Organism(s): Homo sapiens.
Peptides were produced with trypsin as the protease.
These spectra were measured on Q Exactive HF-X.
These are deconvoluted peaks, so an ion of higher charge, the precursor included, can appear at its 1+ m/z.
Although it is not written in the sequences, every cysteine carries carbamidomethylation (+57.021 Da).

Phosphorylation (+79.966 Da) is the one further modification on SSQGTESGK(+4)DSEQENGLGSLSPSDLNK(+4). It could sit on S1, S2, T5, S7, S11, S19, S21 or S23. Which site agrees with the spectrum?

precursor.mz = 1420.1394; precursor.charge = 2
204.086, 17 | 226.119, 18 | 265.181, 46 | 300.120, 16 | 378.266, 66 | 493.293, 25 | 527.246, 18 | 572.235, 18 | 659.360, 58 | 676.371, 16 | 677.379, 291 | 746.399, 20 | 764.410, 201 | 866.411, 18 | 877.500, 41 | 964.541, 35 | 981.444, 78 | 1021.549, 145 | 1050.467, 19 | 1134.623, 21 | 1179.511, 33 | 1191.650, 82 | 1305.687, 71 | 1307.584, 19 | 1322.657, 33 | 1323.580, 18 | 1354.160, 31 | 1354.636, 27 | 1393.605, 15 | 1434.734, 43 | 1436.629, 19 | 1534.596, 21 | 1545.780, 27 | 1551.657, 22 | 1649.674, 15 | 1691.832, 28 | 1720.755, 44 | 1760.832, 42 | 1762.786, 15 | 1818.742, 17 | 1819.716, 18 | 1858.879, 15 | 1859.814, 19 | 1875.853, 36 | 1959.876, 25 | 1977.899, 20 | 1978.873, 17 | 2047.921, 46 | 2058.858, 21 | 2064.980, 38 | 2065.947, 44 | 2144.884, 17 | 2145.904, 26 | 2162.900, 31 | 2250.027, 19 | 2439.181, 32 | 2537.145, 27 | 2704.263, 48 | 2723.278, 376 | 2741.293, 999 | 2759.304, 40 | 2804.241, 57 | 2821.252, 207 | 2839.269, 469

Site assignment: S11 (SSQGTESGK(+4)DS(ph)EQENGLGSLSPSDLNK(+4)). The fragment evidence, b9 at 866.411 and b10 at 981.444, agrees with S11 but not with S7. The observation of b9 at 866.411, b10 at 981.444 and y21 at 2250.027 is consistent with S11 and inconsistent with T5. Ion(s) y10 at 1021.549, y12 at 1191.650 and y13 at 1305.687: match for S11, no match for S19.

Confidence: almost certain, 99%
Assigned peaks:
* 265.181 = y2
* 378.266 = y3
* 493.293 = y4
* 677.379 = y6
* 764.410 = y7
* 877.500 = y8
* 964.541 = y9
* 1021.549 = y10
* 1134.623 = y11
* 1191.650 = y12
* 1305.687 = y13
* 1434.734 = y14
* 1691.832 = y16
* 2250.027 = y21
* 2537.145 = y24
* 866.411 = b9
* 981.444 = b10
* 1534.596 = b14
* 1818.742 = b17
* 2162.900 = b21
* 659.360 = y6-18
* 746.399 = y7-18
* 1545.780 = y15-17
* 1760.832 = y17-98
* 1875.853 = y18-98
* 2439.181 = y24-98
* 572.235 = b6-18
* 1050.467 = b11-98
* 1179.511 = b12-98
* 1307.584 = b13-98
* 1436.629 = b14-98
* 1720.755 = b17-98
* 1977.899 = b20-98
* 2058.858 = b20-17
* 2144.884 = b21-18
* 2145.904 = b21-17
* 2839.269 = precursor
* 300.120 = int(PSD)
* 527.246 = int(PSDLN)